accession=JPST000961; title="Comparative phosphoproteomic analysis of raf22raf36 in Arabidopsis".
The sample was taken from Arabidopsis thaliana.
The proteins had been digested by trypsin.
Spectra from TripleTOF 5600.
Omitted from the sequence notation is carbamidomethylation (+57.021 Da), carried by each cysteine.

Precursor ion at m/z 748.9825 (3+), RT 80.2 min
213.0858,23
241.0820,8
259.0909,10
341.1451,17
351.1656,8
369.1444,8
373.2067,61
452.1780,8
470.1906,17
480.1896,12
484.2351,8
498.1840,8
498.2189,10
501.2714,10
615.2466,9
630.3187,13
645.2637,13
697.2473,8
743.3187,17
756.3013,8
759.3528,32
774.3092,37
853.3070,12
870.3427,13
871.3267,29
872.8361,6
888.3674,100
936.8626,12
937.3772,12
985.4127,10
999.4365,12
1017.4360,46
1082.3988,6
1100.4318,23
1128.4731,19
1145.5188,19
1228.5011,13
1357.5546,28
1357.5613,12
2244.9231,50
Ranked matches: {"KEEEEENPDQEEEEQPEK": 0.99}
Precursor error: +3.0 ppm
Share of listed intensity explained: 86%
Backbone bonds with an ion: 11 of 17
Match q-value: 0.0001
Source protein: Arginine/serine-rich-like splicing factor (CGL20A, Q9SII4)
Protein positions: 121-138
Species: Arabidopsis thaliana
Precursor neutral mass: 2243.926 Da
Ions assigned:
| m/z | ion |
|---|---|
| 888.37 | b7 |
| 373.21 | y3 |
| 2244.92 | p |
| 1017.44 | y8 |
| 774.31 | b6 |
| 759.35 | y6 |
| 871.33 | b7-NH3 |
| 1357.55 | b11 |
| 1100.43 | b9 |
| 213.09 | internal PD |
| 1128.47 | y9-NH3 |
| 470.19 | internal EENP |
| 341.15 | internal ENP |
| 743.32 | p-NH3^3 |
| 630.32 | y5 |
| 645.26 | b5 |
| 870.34 | b7-H2O |
| 1228.50 | b10 |
| 936.86 | b15^2 |
| 999.44 | y8-H2O |
| 1357.56 | y11 |
| 259.09 | internal EE |
| 498.22 | b4-H2O |
| 501.27 | y4 |
| 985.41 | b8 |
| 484.24 | y4-NH3 |
| 241.08 | internal EE-H2O |
| 756.30 | b6-H2O |
| 872.84 | b14^2 |